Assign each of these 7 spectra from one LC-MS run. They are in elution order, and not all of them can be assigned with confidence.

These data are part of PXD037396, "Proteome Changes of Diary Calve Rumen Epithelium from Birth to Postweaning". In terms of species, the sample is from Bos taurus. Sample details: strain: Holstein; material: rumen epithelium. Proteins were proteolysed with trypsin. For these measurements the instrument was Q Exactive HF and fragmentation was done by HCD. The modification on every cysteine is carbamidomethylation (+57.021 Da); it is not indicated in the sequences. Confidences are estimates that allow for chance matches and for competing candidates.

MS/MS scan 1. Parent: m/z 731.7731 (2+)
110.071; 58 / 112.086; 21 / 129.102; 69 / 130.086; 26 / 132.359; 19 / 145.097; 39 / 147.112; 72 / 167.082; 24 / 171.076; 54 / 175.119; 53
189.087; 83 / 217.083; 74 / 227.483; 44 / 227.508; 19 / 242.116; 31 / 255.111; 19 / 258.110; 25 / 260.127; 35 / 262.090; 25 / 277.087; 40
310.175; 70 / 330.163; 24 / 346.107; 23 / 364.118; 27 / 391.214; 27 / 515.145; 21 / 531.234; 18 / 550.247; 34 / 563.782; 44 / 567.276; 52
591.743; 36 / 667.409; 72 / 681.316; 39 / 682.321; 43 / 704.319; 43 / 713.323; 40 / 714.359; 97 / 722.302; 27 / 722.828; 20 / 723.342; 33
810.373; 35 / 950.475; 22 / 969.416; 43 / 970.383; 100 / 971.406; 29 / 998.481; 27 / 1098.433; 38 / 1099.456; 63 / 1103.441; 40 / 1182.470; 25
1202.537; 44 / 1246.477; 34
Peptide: SEM[+15.9949]ECQ[+0.9840]NQEYK
Chance of being right: 0.50
Next best: SEM[+15.9949]ECQN[+0.9840]QEYK (prob. 0.45)
The peaks do not settle the modification site.
Fragment assignments for the leading candidate: 129.102 [y1-18] | 130.086 [y1-17] | 147.112 [y1] | 189.087 [a2] | 217.083 [b2] | 310.175 [y2] | 346.107 [b3-18] | 364.118 [b3] | 550.247 [y4-17] | 567.276 [y4] | 681.316 [y5] | 810.373 [y6] | 970.383 [y7] | 1099.456 [y8] | 1182.470 [y9-64] | 1246.477 [y9]

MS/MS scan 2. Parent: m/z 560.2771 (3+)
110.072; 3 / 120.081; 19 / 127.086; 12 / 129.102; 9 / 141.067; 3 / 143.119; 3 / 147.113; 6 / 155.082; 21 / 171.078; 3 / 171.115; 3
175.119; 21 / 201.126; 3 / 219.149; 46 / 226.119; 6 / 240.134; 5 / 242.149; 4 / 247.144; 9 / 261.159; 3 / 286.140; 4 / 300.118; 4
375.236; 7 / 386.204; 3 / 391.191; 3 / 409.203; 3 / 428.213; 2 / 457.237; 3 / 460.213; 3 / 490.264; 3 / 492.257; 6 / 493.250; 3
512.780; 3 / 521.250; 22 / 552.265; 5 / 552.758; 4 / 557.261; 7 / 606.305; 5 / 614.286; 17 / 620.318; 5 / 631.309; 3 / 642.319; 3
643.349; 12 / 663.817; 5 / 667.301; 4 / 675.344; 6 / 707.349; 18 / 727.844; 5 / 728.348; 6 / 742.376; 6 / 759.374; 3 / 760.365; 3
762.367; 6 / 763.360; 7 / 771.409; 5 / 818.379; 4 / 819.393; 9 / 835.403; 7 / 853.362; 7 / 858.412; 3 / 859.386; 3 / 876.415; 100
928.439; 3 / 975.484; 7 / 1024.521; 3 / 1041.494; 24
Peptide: GPAGANGLP[+15.9949]GEKGPP[+15.9949]GDR
Chance of being right: 0.75
Next best: none close
Fragment assignments: 127.086 [a2] | 155.082 [b2] | 175.119 [y1] | 226.119 [b3] | 300.118 [int(P[+15.9949]GE)] | 428.213 [int(P[+15.9949]GEK)] | 460.213 [y4] | 521.250 [y10^2] | 557.261 [y5] | 606.305 [y12^2] | 614.286 [y6] | 620.318 [b8-18] | 742.376 [y7] | 928.439 [y9] | 1041.494 [y10]

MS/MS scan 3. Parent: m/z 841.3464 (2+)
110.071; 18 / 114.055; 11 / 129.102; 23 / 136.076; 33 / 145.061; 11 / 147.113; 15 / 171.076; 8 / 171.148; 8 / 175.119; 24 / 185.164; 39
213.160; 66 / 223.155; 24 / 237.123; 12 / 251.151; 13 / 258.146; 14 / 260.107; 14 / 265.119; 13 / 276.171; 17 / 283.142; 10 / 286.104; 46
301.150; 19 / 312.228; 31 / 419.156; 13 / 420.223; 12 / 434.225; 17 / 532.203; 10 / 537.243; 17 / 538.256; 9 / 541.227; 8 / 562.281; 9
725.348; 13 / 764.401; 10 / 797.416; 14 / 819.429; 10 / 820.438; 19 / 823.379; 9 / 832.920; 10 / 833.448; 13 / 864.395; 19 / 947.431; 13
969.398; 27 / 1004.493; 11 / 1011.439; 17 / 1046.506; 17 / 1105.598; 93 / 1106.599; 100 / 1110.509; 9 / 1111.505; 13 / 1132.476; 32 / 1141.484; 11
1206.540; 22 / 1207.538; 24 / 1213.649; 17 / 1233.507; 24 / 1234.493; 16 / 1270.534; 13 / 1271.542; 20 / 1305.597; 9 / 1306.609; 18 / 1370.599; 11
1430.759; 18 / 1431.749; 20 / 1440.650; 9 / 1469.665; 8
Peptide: EN[+0.9840]GFTYEDYQDTAK
Chance of being right: 0.85
Next best: none close
Mass error: -0.5 ppm
Matched intensity: 16%
Cleavages seen: 7 of 13
Fragment assignments: 129.102 [y1-18] | 136.076 [imm. Y] | 147.113 [y1] | 434.225 [y4] | 532.203 [b5-18] | 562.281 [y5] | 725.348 [y6] | 969.398 [y8] | 1132.476 [y9] | 1233.507 [y10]

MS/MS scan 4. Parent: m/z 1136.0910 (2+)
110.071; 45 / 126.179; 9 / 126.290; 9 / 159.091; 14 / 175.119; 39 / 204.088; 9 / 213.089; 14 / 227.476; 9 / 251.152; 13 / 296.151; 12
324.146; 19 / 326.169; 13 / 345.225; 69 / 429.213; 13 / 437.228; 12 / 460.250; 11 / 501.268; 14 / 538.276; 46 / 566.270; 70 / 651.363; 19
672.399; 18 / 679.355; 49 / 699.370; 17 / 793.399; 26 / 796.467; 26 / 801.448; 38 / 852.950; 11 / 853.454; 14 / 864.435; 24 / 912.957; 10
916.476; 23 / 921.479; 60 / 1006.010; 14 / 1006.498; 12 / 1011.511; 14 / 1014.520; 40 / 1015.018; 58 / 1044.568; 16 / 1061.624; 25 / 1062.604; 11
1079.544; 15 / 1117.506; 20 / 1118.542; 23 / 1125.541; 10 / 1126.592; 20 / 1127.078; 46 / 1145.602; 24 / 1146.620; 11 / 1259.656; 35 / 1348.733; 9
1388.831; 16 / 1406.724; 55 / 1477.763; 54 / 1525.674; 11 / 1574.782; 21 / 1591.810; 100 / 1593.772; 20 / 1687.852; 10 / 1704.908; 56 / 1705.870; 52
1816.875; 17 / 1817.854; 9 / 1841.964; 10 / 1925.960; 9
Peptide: IEWHLNAFNTKDEVIDAVR as its M+1 isotope
Chance of being right: 0.99
Next best: none close
Matched intensity: 76%
Cleavages seen: 15 of 18
Fragment assignments: 110.071 [imm. H] | 159.091 [imm. W] | 175.119 [y1] | 251.152 [int(HL)] | 296.151 [int(WH-28)] | 324.146 [int(WH)] | 345.225 [y3] | 429.213 [b3] | 437.228 [int(WHL)] | 460.250 [y4] | 538.276 [a4] | 566.270 [b4] | 651.363 [a5] | 672.399 [y6] | 679.355 [b5] | 793.399 [b6] | 801.448 [y7] | 852.950 [y15^2] | 853.454 [y15^2+i] | 864.435 [b7] | 912.957 [y16-17^2] | 916.476 [y8] | 921.479 [y16^2] | 1006.010 [y17-17^2] | 1011.511 [b8] | 1014.520 [y17^2] | 1015.018 [y17^2+i] | 1044.568 [y9] | 1125.541 [b9] | 1127.078 [parent-17^2] | 1145.602 [y10] | 1259.656 [y11] | 1406.724 [y12] | 1477.763 [y13] | 1574.782 [y14-17] | 1591.810 [y14] | 1687.852 [y15-17] | 1704.908 [y15] | 1841.964 [y16] | 1925.960 [b16]

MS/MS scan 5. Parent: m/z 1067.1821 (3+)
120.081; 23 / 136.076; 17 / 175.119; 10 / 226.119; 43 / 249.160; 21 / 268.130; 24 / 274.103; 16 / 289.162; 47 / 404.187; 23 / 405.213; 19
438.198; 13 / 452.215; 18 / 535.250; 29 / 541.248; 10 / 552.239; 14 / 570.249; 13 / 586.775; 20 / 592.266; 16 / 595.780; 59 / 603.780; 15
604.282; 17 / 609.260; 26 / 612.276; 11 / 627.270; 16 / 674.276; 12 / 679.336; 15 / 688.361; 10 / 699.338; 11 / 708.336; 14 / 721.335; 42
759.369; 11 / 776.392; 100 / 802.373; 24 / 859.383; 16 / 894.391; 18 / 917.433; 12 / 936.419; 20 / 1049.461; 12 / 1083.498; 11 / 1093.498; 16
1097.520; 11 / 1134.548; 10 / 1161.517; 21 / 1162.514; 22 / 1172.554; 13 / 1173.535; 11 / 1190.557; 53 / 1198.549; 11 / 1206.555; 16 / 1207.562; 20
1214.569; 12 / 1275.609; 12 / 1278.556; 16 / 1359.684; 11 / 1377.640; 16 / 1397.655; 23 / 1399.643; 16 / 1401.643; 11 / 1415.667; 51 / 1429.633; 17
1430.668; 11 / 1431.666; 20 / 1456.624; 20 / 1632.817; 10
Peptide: YIQVVYLHNNNISAIGSNDFCPPGYNTK as its M+1 isotope
Chance of being right: 0.40
Next best: YIQVVYLHNNN[+0.9840]ISAIGSNDFCPPGYNTK (prob. 0.10); YIQVVYLHN[+0.9840]NNISAIGSNDFCPPGYNTK (prob. 0.05); YIQVVYLHNN[+0.9840]NISAIGSNDFCPPGYNTK (prob. 0.05)
Deamidation and a 13C precursor both add about 1 Da.
Fragment assignments for the leading candidate: 120.081 [imm. F] | 136.076 [imm. Y] | 249.160 [a2] | 405.213 [b3] | 679.336 [y6] | 759.369 [y7-17] | 776.392 [y7] | 936.419 [y8] | 1083.498 [y9] | 1397.655 [y25^2] | 1456.624 [y13]

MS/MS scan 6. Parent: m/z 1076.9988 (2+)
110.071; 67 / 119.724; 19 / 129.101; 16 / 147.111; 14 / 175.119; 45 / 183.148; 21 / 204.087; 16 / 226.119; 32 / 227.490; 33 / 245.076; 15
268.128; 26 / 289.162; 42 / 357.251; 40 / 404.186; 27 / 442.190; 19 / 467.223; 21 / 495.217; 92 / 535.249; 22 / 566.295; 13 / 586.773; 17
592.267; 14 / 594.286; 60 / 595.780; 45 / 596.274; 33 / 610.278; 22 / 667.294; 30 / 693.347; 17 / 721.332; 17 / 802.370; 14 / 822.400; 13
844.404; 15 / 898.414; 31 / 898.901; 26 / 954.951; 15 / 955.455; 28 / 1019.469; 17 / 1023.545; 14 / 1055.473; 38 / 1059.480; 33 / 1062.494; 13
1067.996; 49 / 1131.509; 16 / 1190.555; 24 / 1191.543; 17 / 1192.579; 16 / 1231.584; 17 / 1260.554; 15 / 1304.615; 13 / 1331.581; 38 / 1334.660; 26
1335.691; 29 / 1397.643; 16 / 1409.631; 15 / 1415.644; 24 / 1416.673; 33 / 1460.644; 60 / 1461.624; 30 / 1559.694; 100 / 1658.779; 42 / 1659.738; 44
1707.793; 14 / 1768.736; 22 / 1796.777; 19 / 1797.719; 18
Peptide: DELHVVEAEAMNYEGSPIK plus a sodium ion in place of a proton (+21.982 Da), site not determined
Chance of being right: 0.90
Next best: none close
Fragment assignments: 110.071 [imm. H] | 129.101 [y1-18] | 147.111 [y1] | 245.076 [b2] | 357.251 [y3] | 467.223 [a4] | 495.217 [b4] | 566.295 [a5] | 594.286 [b5] | 693.347 [b6] | 822.400 [b7] | 898.414 [y16^2] | 954.951 [y17^2] | 955.455 [y17^2+i] | 1019.469 [y18^2] | 1067.996 [parent-18^2] | 1131.509 [y10] | 1260.554 [y11] | 1331.581 [y12] | 1460.644 [y13] | 1559.694 [y14] | 1658.779 [y15]

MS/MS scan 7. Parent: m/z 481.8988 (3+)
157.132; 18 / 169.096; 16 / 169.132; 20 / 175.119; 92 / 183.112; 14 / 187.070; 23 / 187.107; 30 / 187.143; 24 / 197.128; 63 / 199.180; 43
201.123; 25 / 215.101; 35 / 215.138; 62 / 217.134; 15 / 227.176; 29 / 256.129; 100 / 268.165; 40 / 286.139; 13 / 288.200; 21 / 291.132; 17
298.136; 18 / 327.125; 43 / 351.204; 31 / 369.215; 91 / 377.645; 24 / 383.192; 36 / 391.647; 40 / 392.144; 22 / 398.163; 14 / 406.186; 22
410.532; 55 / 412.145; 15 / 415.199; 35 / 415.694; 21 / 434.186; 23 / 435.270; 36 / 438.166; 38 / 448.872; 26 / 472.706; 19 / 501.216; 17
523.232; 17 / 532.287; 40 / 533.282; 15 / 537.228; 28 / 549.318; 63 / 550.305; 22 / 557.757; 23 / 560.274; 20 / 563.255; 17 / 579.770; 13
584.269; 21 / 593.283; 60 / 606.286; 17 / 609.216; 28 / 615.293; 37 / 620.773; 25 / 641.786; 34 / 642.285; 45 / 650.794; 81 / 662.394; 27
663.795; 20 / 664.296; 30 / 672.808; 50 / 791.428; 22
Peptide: VDALTDEINFLR, carrying a calcium ion in place of two protons (+37.947 Da) at an undetermined site
Chance of being right: 0.90
Next best: none close
Fragment assignments: 175.119 [y1] | 187.107 [a2] | 215.101 [b2] | 286.139 [b3] | 288.200 [y2] | 410.532 [y10^3] | 435.270 [y3] | 448.872 [y11^3] | 472.706 [y7^2] | 523.232 [y8^2] | 532.287 [y4-17] | 549.318 [y4] | 579.770 [y9^2] | 606.286 [y10-18^2] | 615.293 [y10^2] | 662.394 [y5] | 663.795 [y11-18^2] | 664.296 [y11-17^2] | 672.808 [y11^2] | 791.428 [y6]